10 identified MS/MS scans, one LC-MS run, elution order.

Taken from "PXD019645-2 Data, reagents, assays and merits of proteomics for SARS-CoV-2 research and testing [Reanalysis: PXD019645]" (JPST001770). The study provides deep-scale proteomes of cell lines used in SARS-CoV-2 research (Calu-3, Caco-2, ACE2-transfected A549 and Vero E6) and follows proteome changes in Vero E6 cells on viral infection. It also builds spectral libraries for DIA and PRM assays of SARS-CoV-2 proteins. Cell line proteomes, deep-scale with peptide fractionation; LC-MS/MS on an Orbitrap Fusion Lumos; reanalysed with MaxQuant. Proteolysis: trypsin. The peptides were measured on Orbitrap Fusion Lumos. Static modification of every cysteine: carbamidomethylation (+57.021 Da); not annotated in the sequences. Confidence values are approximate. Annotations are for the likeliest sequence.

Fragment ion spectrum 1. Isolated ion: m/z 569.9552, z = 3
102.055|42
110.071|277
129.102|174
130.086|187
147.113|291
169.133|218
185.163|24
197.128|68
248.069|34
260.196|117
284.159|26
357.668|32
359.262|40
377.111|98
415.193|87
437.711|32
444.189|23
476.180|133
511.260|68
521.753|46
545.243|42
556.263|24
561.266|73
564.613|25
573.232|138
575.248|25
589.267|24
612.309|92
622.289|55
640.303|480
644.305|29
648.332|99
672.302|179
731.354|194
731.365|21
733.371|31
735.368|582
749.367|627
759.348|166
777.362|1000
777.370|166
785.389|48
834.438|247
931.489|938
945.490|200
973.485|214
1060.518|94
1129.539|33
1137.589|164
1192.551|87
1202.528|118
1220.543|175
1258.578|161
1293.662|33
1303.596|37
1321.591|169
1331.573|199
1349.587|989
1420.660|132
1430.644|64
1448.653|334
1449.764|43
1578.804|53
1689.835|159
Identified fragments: a1 102.055, imm H 110.071, y1-H2O 129.102, y1-NH3 130.086, y1 147.113, internal PV-CO 169.133, internal PV 197.128, internal SC 248.069, y2 260.196, internal PVS 284.159, y3 359.262, internal SCE 377.111, b3 415.193, b7^2 437.711, internal PVSC 444.189, internal VSCE 476.180, internal ERPQ 511.260, b9-H2O^2 521.753, internal PVSCE 573.232, a5 612.309, b5-H2O 622.289, b5 640.303, y5 648.332, internal PVSCEV 672.302, y6 735.368, a6 749.367, b6-H2O 759.348, b6 777.362, y7 834.438, y8 931.489, a8 945.490, b8 973.485, b9 1060.518, a10 1192.551, b10-H2O 1202.528, b10 1220.543, y11 1293.662, a11 1321.591, b11-H2O 1331.573, b11 1349.587, a12 1420.660, b12-H2O 1430.644, b12 1448.653, y12 1449.764, y13 1578.804
Likeliest peptide: EERPQHPVSCEVIK (99%)
Modifications: only the fixed ones; Share of listed intensity explained: 88%

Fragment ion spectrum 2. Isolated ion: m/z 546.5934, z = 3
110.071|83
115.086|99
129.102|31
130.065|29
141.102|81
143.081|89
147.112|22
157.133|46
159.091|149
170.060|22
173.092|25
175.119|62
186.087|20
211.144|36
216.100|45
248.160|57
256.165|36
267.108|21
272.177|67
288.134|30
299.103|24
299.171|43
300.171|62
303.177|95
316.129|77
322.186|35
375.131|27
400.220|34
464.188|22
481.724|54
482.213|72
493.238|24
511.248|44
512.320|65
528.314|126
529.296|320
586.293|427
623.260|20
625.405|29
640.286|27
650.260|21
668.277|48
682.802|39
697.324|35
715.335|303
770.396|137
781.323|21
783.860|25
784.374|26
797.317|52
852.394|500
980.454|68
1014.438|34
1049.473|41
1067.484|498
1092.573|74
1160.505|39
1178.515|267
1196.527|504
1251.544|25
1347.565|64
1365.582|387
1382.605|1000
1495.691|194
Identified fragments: imm H 110.071, a2 115.086, b2 143.081, imm W 159.091, y1 175.119, b3 256.165, internal HE 267.108, internal IW-CO 272.177, internal WE-CO 288.134, internal IW 300.171, y3 303.177, internal WE 316.129, y9-H2O^2 481.724, y9-NH3^2 482.213, y6 586.293, y12-H2O^2 682.802, y7-H2O 697.324, y7 715.335, y14^2 783.860, y8 852.394, y9 980.454, y10-H2O 1049.473, y10 1067.484, y11-H2O 1178.515, y11 1196.527, y12-NH3 1365.582, y12 1382.605, y13 1495.691
Likeliest peptide: AAIWESQHEGPEGAR (99%)
Modifications: none; Share of listed intensity explained: 75%

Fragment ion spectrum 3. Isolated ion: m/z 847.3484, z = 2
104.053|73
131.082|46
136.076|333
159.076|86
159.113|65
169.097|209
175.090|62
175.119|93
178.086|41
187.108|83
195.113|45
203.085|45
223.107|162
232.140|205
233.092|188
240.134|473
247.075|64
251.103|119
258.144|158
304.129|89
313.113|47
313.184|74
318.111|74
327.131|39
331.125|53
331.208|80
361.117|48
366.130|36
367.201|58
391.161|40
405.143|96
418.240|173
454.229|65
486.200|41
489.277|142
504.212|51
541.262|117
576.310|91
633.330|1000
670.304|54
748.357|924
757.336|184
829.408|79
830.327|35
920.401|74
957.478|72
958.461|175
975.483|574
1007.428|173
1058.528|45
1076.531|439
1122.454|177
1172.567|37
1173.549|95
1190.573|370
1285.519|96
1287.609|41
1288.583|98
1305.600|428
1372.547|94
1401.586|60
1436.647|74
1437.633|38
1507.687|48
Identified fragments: imm Y 136.076, a2 223.107, b2-H2O 233.092, b2 251.103, b3-H2O 304.129, internal SYD 366.130, y3 367.201, b4-H2O 391.161, y4 454.229, y9^2 504.212, y5 541.262, y6 670.304, y7 757.336, y8 920.401, y9 1007.428, y10 1122.454, y11 1285.519, y12 1372.547
Likeliest peptide: YSASYDSYSESSGYK (99%)
Modifications: none; Share of listed intensity explained: 22%

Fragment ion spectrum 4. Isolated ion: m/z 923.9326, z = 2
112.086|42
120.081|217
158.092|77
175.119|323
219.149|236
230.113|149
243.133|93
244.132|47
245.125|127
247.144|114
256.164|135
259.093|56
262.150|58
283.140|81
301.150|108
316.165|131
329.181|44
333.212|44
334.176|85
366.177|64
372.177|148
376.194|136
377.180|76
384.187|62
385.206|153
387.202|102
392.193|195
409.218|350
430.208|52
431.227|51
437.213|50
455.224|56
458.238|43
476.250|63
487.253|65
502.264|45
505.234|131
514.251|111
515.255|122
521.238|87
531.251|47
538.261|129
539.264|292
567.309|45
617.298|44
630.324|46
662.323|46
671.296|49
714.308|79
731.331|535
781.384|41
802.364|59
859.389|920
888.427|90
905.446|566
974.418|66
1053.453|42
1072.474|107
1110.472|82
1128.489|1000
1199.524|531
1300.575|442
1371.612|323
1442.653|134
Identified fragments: imm R-NH3 112.086, imm F 120.081, y1-NH3 158.092, y1 175.119, a2 219.149, internal SAA 230.113, b2 247.144, internal EE 259.093, internal SAAA 301.150, b3-H2O 316.165, internal VSAA 329.181, b3 334.176, y4 376.194, b4-H2O 387.202, b5-H2O 458.238, b5 476.250, y5 505.234, b7-H2O 630.324, y7-NH3 714.308, y7 731.331, y8 802.364, y9 859.389, y10 974.418, y11-H2O 1053.453, y12-H2O 1110.472, y12 1128.489, y13 1199.524, y14 1300.575, y15 1371.612, y16 1442.653
Likeliest peptide: FVSAAATAGPDGAPEESGGR (99%)
Modifications: none; Share of listed intensity explained: 63%

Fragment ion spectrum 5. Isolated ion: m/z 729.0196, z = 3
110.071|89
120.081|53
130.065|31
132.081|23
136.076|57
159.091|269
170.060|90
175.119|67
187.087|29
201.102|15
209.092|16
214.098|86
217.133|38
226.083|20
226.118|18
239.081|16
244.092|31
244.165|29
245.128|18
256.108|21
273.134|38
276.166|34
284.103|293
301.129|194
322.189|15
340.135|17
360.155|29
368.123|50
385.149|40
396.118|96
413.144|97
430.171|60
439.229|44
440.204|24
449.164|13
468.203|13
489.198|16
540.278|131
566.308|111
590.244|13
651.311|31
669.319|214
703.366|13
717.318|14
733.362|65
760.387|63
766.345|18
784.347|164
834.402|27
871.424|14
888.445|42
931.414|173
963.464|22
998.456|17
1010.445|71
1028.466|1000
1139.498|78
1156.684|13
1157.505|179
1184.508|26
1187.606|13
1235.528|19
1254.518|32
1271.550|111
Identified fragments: imm H 110.071, imm F 120.081, y1 175.119, y2 322.189, a4 440.204, b4 468.203, y4 566.308, y5 703.366, y6 760.387, y7-NH3 871.424, y7 888.445, b9 998.456, b11 1184.508, y10 1187.606
Likeliest peptide: LGCHPQTGFADIQGHPFFR (90%)
Modifications: only the fixed ones; Share of listed intensity explained: 12%
Probably co-isolated: WNEPFDETYTR [z=2] - y2 276.166, b2 301.129, b3 430.171, y3 439.229, y4 540.278, y5 669.319, y6 784.347, y7 931.414, y8 1028.466, y9 1157.505, y10 1271.550

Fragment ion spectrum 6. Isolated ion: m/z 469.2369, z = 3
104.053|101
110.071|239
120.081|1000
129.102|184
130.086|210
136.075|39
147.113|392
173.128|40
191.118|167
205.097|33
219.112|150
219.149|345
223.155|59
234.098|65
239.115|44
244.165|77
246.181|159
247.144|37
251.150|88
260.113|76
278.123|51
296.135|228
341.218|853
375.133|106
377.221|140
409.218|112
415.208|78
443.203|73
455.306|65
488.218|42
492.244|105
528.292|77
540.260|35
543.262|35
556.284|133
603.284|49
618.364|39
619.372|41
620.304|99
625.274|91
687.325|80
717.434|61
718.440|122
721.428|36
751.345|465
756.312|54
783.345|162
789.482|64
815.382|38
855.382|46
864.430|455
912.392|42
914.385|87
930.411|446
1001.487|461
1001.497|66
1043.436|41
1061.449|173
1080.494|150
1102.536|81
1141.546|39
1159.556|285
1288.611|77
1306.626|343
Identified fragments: imm M 104.053, imm H 110.071, imm F 120.081, y1-H2O 129.102, y1-NH3 130.086, y1 147.113, internal FG 205.097, a2 219.149, internal HL-CO 223.155, internal TH 239.115, y2 246.181, b2 247.144, internal HL 251.150, internal GTH-H2O 278.123, internal GTH 296.135, internal MQD 375.133, y3 377.221, internal GTHL 409.218, internal FGTH 443.203, internal LMQD 488.218, y4 492.244, y9-NH3^2 543.262, y5-NH3 603.284, y5 620.304, y6 751.345, y7 864.430, y8 1001.487, y9 1102.536, y10-H2O 1141.546, y10 1159.556, y11-H2O 1288.611, y11 1306.626
Likeliest peptide: VFGTHLMQDMVK (99%)
Modifications: none; Share of listed intensity explained: 62%

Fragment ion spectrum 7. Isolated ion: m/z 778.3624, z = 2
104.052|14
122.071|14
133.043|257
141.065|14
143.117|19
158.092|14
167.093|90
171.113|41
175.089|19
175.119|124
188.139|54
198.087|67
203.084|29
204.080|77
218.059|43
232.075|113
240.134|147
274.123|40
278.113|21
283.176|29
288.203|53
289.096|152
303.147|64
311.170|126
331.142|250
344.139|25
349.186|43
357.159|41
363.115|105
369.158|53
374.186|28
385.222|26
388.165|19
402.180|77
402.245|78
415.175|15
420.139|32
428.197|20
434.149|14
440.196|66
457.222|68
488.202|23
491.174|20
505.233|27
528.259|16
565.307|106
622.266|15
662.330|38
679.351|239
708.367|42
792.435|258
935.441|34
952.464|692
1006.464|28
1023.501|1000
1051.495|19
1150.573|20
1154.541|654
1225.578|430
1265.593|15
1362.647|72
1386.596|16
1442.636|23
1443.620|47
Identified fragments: imm M 104.052, imm C(cam) 133.043, a2 143.117, y1-NH3 158.092, b2 171.113, internal AM-CO 175.089, y1 175.119, internal AM 203.084, internal CA-CO 204.080, internal GC 218.059, internal CA 232.075, internal CL 274.123, internal NY 278.113, y2 288.203, internal GCA 289.096, a3 303.147, b3 331.142, internal CAM 363.115, a4 374.186, y3-NH3 385.222, internal CLN 388.165, b4 402.180, y3 402.245, internal GCAM 420.139, internal CAMA 434.149, y4 565.307, y5-NH3 662.330, y5 679.351, y6 792.435, y7-NH3 935.441, y7 952.464, y8 1023.501, y9 1154.541, y10 1225.578, y12 1442.636
Likeliest peptide: LGCAMACLNYNIR (99%)
Modifications: only the fixed ones; Share of listed intensity explained: 81%

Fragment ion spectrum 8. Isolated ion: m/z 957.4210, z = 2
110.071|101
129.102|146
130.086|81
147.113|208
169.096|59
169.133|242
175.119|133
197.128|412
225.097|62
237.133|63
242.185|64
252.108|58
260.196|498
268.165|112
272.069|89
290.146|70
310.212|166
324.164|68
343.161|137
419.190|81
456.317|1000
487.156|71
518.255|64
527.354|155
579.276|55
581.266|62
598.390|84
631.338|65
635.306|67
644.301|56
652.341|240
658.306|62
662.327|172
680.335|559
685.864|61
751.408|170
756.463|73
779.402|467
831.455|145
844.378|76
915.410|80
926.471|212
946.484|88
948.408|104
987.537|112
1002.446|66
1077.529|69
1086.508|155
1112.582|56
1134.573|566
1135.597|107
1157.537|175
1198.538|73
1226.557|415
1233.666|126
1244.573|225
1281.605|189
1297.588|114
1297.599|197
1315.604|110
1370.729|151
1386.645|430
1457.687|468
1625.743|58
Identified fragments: y1 175.119, b2-NH3 272.069, y2 290.146, y3 419.190, b4-H2O 487.156, y4 518.255, y5 631.338, y7 831.455, y8 946.484, parent-H2O^2 948.408, y9 1077.529, y11 1281.605, y14 1625.743
Likeliest peptide: QCTDQFGMDTVLVEDR (90%)
Modifications: only the fixed ones; Share of listed intensity explained: 11%

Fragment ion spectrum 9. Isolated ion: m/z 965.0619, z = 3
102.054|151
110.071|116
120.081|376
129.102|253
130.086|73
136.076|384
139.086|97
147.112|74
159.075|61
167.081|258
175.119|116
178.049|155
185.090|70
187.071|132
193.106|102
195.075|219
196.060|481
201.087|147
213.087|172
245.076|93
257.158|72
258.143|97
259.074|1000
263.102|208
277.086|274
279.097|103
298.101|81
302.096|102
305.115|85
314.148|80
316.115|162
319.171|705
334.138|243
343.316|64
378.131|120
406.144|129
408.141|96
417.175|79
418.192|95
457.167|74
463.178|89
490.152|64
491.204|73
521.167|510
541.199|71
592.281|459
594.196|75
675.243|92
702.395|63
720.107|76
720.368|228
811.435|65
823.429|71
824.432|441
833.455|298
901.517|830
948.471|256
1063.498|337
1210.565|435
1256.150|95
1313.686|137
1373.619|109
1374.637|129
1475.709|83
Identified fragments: a1 102.054, imm F 120.081, y1-H2O 129.102, y1-NH3 130.086, imm Y 136.076, y1 147.112, internal DA-CO 159.075, internal DA 187.071, internal AE 201.087, b2-CH4SO 213.087, internal DE 245.076, y2-H2O 257.158, y2-NH3 258.143, b2-H2O 259.074, internal FD 263.102, b2 277.086, internal YD 279.097, internal DAE-H2O 298.101, internal DEG 302.096, internal DAE 316.115, internal FDA 334.138, b3-H2O 406.144, internal EYD 408.141, internal FDAE 463.178, b4-H2O 521.167, y5 592.281, y6 720.368, y7 833.455, y8 948.471, y9 1063.498, y10 1210.565, y11 1373.619
Likeliest peptide: EM(+15.99)FDAEYDEGESTYFDDLKGEMQK (90%)
Modifications: oxidation on M2; Share of listed intensity explained: 58%

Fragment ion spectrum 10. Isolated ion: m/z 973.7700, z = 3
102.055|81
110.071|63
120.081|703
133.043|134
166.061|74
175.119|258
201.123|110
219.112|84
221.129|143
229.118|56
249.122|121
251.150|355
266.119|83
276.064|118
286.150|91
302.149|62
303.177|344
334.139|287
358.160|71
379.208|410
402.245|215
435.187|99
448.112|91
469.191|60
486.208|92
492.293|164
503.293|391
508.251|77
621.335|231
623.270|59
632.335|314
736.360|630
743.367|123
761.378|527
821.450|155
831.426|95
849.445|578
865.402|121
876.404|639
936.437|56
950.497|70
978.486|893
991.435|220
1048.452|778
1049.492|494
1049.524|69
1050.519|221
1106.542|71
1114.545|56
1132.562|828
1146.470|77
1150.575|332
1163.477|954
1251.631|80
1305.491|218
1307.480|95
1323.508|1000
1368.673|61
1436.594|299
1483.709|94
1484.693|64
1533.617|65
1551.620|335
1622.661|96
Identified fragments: imm E 102.055, imm H 110.071, imm F 120.081, imm C(cam) 133.043, y1 175.119, internal TV 201.123, internal FA 219.112, internal TF-CO 221.129, internal DL 229.118, internal TF 249.122, b2 251.150, internal CD 276.064, y2-NH3 286.150, y2 303.177, internal FAD 334.139, internal LED 358.160, b3 379.208, y3 402.245, internal TFAD 435.187, internal CDGD 448.112, b4 492.293, y4 503.293, internal HQLE 508.251, b5 621.335, y5 632.335, b6 736.360, y6-H2O 743.367, y6 761.378, a7 821.450, b7 849.445, y7 876.404, a8 950.497, b8 978.486, y8 991.435, y9 1048.452, b9 1049.524, b10-H2O 1132.562, b10 1150.575, y10 1163.477, y11-H2O 1305.491, y11 1323.508, b12 1368.673, y12 1436.594, b13 1483.709, y13-H2O 1533.617, y13 1551.620, y14 1622.661
Likeliest peptide: IHQLEDLEATFADLCDGDDEETVQR (99%)
Modifications: only the fixed ones; Share of listed intensity explained: 88%